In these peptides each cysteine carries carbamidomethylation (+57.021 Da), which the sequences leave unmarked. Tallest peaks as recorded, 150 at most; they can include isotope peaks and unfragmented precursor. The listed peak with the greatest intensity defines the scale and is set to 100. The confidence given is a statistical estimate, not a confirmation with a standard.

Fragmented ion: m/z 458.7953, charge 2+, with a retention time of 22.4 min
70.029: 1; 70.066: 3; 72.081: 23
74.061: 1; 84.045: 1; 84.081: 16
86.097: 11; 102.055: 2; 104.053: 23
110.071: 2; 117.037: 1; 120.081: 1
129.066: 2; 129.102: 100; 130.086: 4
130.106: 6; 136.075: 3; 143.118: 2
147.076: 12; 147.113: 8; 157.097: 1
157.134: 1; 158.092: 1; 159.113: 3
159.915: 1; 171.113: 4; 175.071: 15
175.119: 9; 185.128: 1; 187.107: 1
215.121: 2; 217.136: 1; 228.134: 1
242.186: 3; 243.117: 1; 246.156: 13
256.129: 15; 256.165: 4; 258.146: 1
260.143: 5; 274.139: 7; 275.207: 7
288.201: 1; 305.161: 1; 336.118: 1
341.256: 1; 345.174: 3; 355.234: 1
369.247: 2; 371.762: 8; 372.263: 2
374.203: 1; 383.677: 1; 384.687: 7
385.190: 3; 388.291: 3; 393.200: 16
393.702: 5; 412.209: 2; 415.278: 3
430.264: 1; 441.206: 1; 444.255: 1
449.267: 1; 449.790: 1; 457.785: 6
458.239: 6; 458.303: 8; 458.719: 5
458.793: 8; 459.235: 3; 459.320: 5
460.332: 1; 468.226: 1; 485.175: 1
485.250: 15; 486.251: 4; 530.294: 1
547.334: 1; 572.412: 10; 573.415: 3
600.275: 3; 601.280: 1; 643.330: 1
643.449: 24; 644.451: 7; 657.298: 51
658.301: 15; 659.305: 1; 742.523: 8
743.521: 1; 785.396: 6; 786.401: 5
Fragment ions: y1 (147.113); y2 (275.207); y3 (388.291); y5 (572.412); y6 (643.449); y7 (742.523); y7^2 (371.762); y8^2 (415.278); b2 (175.071); b3 (274.139); b4 (345.174); y1-H2O (129.102); y1-NH3 (130.086); b3-H2O (256.129); a2 (147.076); parent-H2O^2 (449.790); parent^2 (458.793); internal ALA (256.165); internal SVA (258.146); internal VALA (355.234); internal ALAI (369.247); imm(V) (72.081); imm(K-NH3) (84.081); imm(L/I) (86.097); y1-H2O isotope (130.106); y7^2 isotope (372.263); y5 isotope (573.415); y6 isotope (644.451); y7 isotope (743.521)
Assignment: SSVALAIKK - near certain, 99%
PTMs: none
Elemental formula: C41H77N11O12
Precursor error: +0.8 ppm
Explained intensity: 53%
Cleavages seen: 7 of 8
Precursor neutral mass: 915.576 Da
Probably co-isolated: MKGDYFR (2+), giving y1 (175.119); b2 (260.143); y3 (485.250); y4 (600.275); y5 (657.298); y6 (785.396)

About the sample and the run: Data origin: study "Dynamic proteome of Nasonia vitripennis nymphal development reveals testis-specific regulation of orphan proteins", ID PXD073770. Organism of origin: Nasonia vitripennis. Digestion: trypsin. Data acquired on Q Exactive HF.